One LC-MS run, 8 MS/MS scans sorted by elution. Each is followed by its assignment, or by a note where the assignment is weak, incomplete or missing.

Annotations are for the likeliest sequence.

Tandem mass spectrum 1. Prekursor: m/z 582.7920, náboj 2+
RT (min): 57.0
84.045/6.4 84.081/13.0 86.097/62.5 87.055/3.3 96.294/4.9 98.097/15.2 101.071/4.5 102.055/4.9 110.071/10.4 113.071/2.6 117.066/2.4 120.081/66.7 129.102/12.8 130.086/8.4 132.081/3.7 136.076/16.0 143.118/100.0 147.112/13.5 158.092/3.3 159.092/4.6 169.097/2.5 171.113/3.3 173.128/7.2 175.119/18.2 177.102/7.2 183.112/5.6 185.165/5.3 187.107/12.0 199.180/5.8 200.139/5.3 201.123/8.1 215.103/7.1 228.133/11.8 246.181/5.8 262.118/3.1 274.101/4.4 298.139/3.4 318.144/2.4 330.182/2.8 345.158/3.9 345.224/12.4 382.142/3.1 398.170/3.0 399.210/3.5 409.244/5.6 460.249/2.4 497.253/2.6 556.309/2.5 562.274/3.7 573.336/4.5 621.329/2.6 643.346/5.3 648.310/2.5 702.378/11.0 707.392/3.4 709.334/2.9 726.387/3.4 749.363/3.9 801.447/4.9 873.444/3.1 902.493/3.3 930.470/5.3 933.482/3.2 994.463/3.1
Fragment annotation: 147.11 [y1]; 246.18 [y2]; 409.24 [y3]; 556.31 [y4]; 643.35 [y5]; 994.46 [y8]; 171.11 [b1]; 228.13 [b2]; 129.10 [y1-18]; 130.09 [y1-17]; 873.44 [y7-64]; 930.47 [y8-64]; 143.12 [a1]; 200.14 [a2]; 382.14 [internal FM(ox)S]; 398.17 [internal SFY]; 84.08 [Imm-K-17]; 86.10 [Imm-L/I]; 120.08 [Imm-F]; 136.08 [Imm-Y]
Peptide: (cam)-LGFM(ox)SFYVK (0.75); else other (0.25)

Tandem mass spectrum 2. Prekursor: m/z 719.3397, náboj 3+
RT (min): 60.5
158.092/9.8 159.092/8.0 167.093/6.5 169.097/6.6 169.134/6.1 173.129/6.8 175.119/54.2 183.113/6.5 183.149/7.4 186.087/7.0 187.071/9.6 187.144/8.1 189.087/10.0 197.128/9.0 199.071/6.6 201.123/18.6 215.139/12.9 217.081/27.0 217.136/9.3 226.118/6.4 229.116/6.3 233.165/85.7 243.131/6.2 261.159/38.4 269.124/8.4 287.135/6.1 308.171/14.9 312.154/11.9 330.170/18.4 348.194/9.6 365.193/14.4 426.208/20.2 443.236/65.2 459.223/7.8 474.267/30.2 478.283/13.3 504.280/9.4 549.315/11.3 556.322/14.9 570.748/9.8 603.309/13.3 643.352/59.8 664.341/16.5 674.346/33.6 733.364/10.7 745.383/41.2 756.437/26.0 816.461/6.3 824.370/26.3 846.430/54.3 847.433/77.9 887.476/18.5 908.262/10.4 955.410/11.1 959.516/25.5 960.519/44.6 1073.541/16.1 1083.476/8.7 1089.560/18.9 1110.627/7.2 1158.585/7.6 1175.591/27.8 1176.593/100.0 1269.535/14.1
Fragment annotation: 175.12 [y1]; 443.24 [y4]; 556.32 [y5]; 643.35 [y6]; 756.44 [y7]; 887.48 [y8]; 1073.54 [y10]; 308.17 [b2]; 365.19 [b3]; 549.32 [b5]; 664.34 [b6]; 824.37 [b7]; 955.41 [b8]; 1083.48 [b9]; 570.75 [b10^2+]; 1269.54 [b11]; 158.09 [y1-17]; 426.21 [y4-17]; 269.12 [internal PGN]
Peptide: (cam)-IHGLADC(cam)MQGEMISLPGNR (0.50); else IH(cam)GLADC(cam)MQGEMISLPGNR (0.25); else other (0.25)

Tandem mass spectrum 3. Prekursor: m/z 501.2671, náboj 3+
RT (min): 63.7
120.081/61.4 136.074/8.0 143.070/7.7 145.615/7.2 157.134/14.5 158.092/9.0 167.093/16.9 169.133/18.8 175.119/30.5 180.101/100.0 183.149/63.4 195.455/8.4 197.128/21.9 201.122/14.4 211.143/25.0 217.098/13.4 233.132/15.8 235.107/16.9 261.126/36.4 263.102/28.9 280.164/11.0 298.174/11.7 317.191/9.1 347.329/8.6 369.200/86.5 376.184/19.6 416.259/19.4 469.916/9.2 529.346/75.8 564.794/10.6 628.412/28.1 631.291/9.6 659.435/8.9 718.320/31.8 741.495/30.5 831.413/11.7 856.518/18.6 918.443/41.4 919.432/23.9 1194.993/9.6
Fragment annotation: 175.12 [y1]; 369.20 [y2]; 631.29 [y4]; 718.32 [y5]; 831.41 [y6]; 918.44 [y7]; 564.79 [y9^2+]; 261.13 [b2]; 158.09 [y1-17]; 197.13 [b2-64]; 233.13 [a2]; 280.16 [internal PIS-18]; 298.17 [internal PIS]; 120.08 [Imm-F]
Peptide: LM(ox)LPISLSFDH(cam)R (0.75); else other (0.25)

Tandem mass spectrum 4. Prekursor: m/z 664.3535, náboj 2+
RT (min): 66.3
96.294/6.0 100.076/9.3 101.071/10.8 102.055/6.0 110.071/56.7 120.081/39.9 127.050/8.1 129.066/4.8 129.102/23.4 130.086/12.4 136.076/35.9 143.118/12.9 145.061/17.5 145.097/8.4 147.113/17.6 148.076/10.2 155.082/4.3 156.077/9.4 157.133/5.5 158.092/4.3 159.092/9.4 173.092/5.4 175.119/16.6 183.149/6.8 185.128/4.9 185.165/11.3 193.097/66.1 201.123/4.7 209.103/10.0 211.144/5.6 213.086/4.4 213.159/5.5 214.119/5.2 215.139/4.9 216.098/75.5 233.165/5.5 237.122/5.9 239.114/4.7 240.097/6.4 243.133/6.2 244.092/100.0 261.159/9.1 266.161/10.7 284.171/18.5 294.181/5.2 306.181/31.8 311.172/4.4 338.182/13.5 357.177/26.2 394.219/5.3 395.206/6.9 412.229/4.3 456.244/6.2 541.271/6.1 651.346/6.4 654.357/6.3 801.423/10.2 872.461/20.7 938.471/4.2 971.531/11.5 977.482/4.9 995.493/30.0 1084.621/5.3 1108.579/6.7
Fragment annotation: 147.11 [y1]; 284.17 [y2]; 412.23 [y3]; 541.27 [y4]; 654.36 [y5]; 801.42 [y6]; 872.46 [y7]; 971.53 [y8]; 1084.62 [y9]; 244.09 [b2]; 357.18 [b3]; 456.24 [b4]; 129.10 [y1-18]; 130.09 [y1-17]; 266.16 [y2-18]; 394.22 [y3-18]; 395.21 [y3-17]; 145.06 [a1]; 216.10 [a2]; 157.13 [internal AL-28]; 185.13 [internal AL]; 185.17 [internal LV-28]; 213.16 [internal LV]; 215.14 [internal LE-28]; 233.17 [internal FL-28]; 243.13 [internal LE]; 261.16 [internal FL]; 101.07 [Imm-Q]; 102.06 [Imm-E]; 110.07 [Imm-H]; 120.08 [Imm-F]
Peptide: (cam)-DALVAFLEQHK (0.55); else D(cam)ALVAFLEQHK (0.15); else other (0.30)

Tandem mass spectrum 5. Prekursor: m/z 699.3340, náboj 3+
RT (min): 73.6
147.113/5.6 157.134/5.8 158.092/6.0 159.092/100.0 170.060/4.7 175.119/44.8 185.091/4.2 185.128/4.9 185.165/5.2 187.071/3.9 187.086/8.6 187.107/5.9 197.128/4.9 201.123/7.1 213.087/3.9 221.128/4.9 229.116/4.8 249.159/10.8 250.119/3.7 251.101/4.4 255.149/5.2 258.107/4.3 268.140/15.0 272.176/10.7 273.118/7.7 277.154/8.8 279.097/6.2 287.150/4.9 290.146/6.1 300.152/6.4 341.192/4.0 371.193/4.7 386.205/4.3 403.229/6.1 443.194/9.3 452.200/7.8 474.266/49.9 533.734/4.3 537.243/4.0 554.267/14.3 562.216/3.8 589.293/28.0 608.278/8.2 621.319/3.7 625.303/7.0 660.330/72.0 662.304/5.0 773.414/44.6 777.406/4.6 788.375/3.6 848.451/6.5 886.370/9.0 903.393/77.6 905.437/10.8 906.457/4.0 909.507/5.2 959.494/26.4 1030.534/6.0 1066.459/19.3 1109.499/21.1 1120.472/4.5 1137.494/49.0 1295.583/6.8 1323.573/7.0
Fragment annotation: 175.12 [y1]; 290.15 [y2]; 403.23 [y3]; 474.27 [y4]; 589.29 [y5]; 660.33 [y6]; 773.41 [y7]; 959.49 [y8]; 1030.53 [y9]; 554.27 [b4]; 625.30 [b5]; 788.38 [b6]; 903.39 [b7]; 452.20 [b7^2+]; 1066.46 [b8]; 533.73 [b8^2+]; 1137.49 [b9]; 1323.57 [b10]; 158.09 [y1-17]; 273.12 [y2-17]; 386.21 [y3-17]; 268.14 [b2-17]; 537.24 [b4-17]; 608.28 [b5-17]; 886.37 [b7-17]; 443.19 [b7-18^2+]; 1120.47 [b9-17]; 1109.50 [a9]; 1295.58 [a10]; 157.13 [internal LA-28]; 185.13 [internal LA]; 187.07 [internal AD]; 201.12 [internal LD-28]; 229.12 [internal LD]; 251.10 [internal YD-28]; 258.11 [internal ADA]; 279.10 [internal YD]; 371.19 [internal LADA]; 159.09 [Imm-W]
Peptide: QRPD(cam)AYDYAWLADALDR (0.40); else (cam)-QRPDAYDYAWLADALDR (0.15); else other (0.45)

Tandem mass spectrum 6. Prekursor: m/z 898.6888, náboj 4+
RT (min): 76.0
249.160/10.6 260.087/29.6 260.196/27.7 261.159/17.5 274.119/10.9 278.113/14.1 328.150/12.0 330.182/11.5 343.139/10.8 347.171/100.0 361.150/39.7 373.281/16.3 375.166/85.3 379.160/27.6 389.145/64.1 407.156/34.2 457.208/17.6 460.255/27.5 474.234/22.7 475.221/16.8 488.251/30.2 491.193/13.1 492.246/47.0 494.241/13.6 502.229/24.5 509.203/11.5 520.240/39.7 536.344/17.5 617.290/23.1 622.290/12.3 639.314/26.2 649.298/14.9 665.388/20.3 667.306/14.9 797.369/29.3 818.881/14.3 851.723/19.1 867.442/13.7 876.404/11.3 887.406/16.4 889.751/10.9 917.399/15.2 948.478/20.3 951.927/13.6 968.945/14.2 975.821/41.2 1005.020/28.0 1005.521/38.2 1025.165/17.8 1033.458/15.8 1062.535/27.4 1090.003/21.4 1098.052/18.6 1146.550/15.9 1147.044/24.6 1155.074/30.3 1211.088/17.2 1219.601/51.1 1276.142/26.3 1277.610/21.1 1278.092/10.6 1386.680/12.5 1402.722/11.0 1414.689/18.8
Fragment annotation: 260.20 [y2]; 373.28 [y3]; 536.34 [y4]; 665.39 [y5]; 867.44 [y7]; 1402.72 [y12]; 948.48 [y16^2+]; 1005.02 [y17^2+]; 1062.54 [y18^2+]; 1098.05 [y19^2+]; 1155.07 [y20^2+]; 1219.60 [y21^2+]; 1276.14 [y22^2+]; 1414.69 [y25^2+]; 975.82 [y26^3+]; 260.09 [b3]; 407.16 [b4]; 520.24 [b5]; 667.31 [b6]; 494.24 [y8-17^2+]; 1146.55 [y20-17^2+]; 1211.09 [y21-17^2+]; 389.15 [b4-18]; 502.23 [b5-18]; 649.30 [b6-18]; 379.16 [a4]; 492.25 [a5]; 639.31 [a6]; 261.16 [internal FL]; 278.11 [internal GGY]; 375.17 [internal PGGY]; 488.25 [internal PGGYI]; 617.29 [internal PGGYIE]; 1005.52 [y17^2+ 13C]; 1147.04 [y20-17^2+ 13C]
Peptide: N(deam)GSFLFPGGYIENADLSSYRPITSHSDEYLIK (0.95)
Molecular formula: C163H239N39O53
Calculated monoisotopic mass: 3590.7205 Da
Precursor mass error: +1.5 ppm
Backbone bonds with an ion: 18 of 31
Organism: Escherichia coli

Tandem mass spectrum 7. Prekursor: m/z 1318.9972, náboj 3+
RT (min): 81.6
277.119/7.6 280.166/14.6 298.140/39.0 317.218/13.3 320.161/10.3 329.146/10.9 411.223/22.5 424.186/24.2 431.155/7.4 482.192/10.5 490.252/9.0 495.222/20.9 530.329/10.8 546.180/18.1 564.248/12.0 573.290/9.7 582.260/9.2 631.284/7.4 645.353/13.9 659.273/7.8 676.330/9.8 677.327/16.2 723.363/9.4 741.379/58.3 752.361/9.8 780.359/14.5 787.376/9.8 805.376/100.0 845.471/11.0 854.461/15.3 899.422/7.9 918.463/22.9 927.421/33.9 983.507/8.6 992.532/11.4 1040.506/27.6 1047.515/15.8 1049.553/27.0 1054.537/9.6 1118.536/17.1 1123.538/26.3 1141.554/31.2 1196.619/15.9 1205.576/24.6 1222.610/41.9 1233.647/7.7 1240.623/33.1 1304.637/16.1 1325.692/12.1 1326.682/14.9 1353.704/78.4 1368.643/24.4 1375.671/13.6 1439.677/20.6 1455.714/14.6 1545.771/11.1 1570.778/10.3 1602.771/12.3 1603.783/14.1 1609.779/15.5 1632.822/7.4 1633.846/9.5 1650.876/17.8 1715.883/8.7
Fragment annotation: 490.25 [y4]; 805.38 [y7]; 918.46 [y8]; 1047.52 [y9]; 1118.54 [y10]; 1205.58 [y11]; 1368.64 [y12]; 1439.68 [y13]; 1609.78 [y15]; 780.36 [b7]; 927.42 [b8]; 1040.51 [b9]; 1141.55 [b10]; 1240.62 [b11]; 1353.70 [b12]; 1650.88 [b15]; 573.29 [y5-64]; 741.38 [y7-64]; 787.38 [y7-18]; 854.46 [y8-64]; 983.51 [y9-64]; 1054.54 [y10-64]; 1304.64 [y12-64]; 1375.67 [y13-64]; 1123.54 [b10-18]; 1222.61 [b11-18]; 752.36 [a7]; 899.42 [a8]; 411.22 [internal AELP]; 424.19 [internal PYY]; 495.22 [internal PYYA]; 582.26 [internal PYYAS]; 659.27 [internal PAM(ox)DDL]
Peptide: IDDAEVHFLTVIPSLPYYASLGLAYSAELPAM(ox)DDLK picked at isotope +1 (0.90)
Molecular formula: C182H277N39O57S
Calculated monoisotopic mass: 3952.9696 Da
Backbone bonds with an ion: 16 of 35
Organism: Escherichia coli

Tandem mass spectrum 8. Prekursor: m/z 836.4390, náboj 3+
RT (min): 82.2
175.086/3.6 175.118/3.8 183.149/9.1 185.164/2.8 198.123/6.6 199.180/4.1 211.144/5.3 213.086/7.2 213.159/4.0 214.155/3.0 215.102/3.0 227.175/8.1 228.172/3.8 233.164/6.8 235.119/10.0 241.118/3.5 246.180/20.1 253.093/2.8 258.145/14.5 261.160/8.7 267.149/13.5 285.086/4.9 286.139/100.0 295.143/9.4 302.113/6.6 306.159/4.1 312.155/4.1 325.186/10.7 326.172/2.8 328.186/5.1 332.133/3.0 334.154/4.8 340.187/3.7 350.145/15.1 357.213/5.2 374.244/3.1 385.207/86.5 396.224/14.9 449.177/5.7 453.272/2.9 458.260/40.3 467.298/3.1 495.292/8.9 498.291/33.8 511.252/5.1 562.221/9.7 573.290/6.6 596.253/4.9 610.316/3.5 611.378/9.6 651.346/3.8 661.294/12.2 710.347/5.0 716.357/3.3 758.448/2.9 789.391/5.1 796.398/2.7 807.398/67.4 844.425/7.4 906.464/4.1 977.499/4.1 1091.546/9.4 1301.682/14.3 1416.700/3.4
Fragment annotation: 246.18 [y2]; 458.26 [y4]; 573.29 [y5]; 710.35 [y6]; 807.40 [y7]; 906.46 [y8]; 977.50 [y9]; 1091.55 [y10]; 1301.68 [y12]; 651.35 [y12^2+]; 1416.70 [y13]; 286.14 [b2]; 385.21 [b3]; 498.29 [b4]; 611.38 [b5]; 758.45 [b6]; 228.17 [y2-18]; 789.39 [y7-18]; 258.15 [a2]; 357.21 [a3]; 183.15 [internal PL-28]; 185.16 [internal VL-28]; 199.18 [internal LI-28]; 211.14 [internal PL]; 213.09 [internal DP]; 213.16 [internal VL]; 215.10 [internal DV]; 227.18 [internal LI]; 233.16 [internal IF-28]; 235.12 [internal PH]; 253.09 [internal HD]; 261.16 [internal IF]; 267.15 [internal FF-28]; 295.14 [internal FF]; 302.11 [internal WD]; 306.16 [internal FW-28]; 312.16 [internal PDV]; 325.19 [internal PLN]; 326.17 [internal DPL]; 328.19 [internal DVL]; 334.15 [internal FW]; 350.15 [internal PHD]; 374.24 [internal LIF]; 396.22 [internal PLNA]; 495.29 [internal PLNAV]; 562.22 [internal PHDPD]; 596.25 [internal FFWD]; 661.29 [internal PHDPDV]
Peptide: (cam)-IDVLIFFWDPLNAVPHDPDVK (0.75); else other (0.25)

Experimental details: Sample species: Escherichia coli. The enzyme used for digestion was trypsin. Spectra were recorded on Q Exactive using HCD fragmentation.